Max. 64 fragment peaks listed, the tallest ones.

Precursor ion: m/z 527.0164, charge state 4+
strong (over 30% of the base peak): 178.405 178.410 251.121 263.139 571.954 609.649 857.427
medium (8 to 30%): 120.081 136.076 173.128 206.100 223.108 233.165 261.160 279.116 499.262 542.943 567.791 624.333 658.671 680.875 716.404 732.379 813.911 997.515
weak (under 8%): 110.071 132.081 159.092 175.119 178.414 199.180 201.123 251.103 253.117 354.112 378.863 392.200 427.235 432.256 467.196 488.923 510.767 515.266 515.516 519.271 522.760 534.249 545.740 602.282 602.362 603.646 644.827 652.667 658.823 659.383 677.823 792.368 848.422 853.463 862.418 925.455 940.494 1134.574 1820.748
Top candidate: MFLSYCILHGSHGGGLASVR (prob. 0.99)
Modifications: none
Molecular formula: C93H145N27O25S2
Mass error: +0.9 ppm
Protein: DmX-like protein 1 (DMXL1, Q9Y485)
Measured neutral mass: 2104.036 Da
Stretches of unproven order: G15-L16, A17-V19
Explained peaks:
| m/z | ion |
|---|---|
| 175.119 | y1 +R |
| 432.256 | y4 +ASV |
| 602.362 | y6 +GL |
| 659.383 | y7 +G |
| 716.404 | y8 +G |
| 853.463 | y9 +H |
| 427.235 | y9^2+ |
| 940.494 | y10 +S |
| 997.515 | y11 +G |
| 499.262 | y11^2+ |
| 1134.574 | y12 +H |
| 567.791 | y12^2+ |
| 378.863 | y12^3+ |
| 624.333 | y13^2+ +L |
| 680.875 | y14^2+ +I |
| 732.379 | y15^2+ +C |
| 813.911 | y16^2+ +Y |
| 542.943 | y16^3+ |
| 857.427 | y17^2+ +S |
| 571.954 | y17^3+ |
| 609.649 | y18^3+ +L |
| 658.671 | y19^3+ +F |
| 279.116 | b2 +MF |
| 392.200 | b3 +L |
| 848.422 | y17-H2O^2+ |
| 251.121 | a2 |
| 522.760 | precursor-NH3^4+ |
| 173.128 | int(LS-CO) |
| 201.123 | int(LS) |
| 223.108 | int(SY-CO) |
| 233.165 | int(FL-CO) |
| 251.103 | int(SY) |
| 261.160 | int(FL) |
| 354.112 | int(SYC) |
| 467.196 | int(LSYC) |
| 110.071 | imm H |
| 120.081 | imm F |
| 136.076 | imm Y |

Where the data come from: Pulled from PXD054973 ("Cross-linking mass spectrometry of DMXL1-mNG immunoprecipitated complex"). The sample was prepared from Homo sapiens. Conditions of this sample: strain: U2OS; material: cells; genotype: DMXL1-mNeonGreen tagged; extract: anti-mNeonGreen immunoprecipitate, DSSO cross-linked peptides. Enzymatic digestion was performed using trypsin. These are HCD spectra acquired on Orbitrap Fusion Lumos.